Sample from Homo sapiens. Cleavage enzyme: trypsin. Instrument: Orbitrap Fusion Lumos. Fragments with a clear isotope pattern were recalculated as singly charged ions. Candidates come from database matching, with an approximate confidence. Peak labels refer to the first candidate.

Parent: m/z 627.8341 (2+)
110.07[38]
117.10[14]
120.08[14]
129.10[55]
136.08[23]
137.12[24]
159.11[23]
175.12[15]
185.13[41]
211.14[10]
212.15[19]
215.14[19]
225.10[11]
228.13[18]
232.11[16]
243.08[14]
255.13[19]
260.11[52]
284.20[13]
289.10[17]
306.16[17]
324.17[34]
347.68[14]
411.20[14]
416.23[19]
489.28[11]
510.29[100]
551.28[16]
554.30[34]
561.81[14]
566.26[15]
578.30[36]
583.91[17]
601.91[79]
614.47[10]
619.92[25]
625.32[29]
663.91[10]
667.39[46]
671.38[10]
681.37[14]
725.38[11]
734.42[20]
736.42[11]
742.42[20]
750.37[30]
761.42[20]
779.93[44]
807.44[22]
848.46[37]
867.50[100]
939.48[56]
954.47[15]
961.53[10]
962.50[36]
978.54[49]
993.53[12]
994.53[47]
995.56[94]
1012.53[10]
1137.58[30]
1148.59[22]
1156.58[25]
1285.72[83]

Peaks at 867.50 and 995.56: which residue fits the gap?
Gap: 128.06 | Match: glutamine (Q) | Residue mass: 128.06

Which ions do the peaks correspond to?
[(212.15, "y2"), (554.30, "y5"), (667.39, "y6"), (867.50, "y8"), (995.56, "y9"), (578.30, "y10(2+)"), (260.11, "b2"), (137.12, "y1-18"), (324.17, "y3-17"), (978.54, "y9-17"), (489.28, "y9-18(2+)"), (1137.58, "y10-18"), (232.11, "a2")]

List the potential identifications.
VC(+57.02)QSLINVEGK(+8.01) - 0.99

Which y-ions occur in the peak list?
y2, y5, y6, y8, y9 and y10.

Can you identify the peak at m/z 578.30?
The ion y10(2+) gives the peak at m/z 578.30; it corresponds to the last 10 residues (CQSLINVEGK), charge 2+.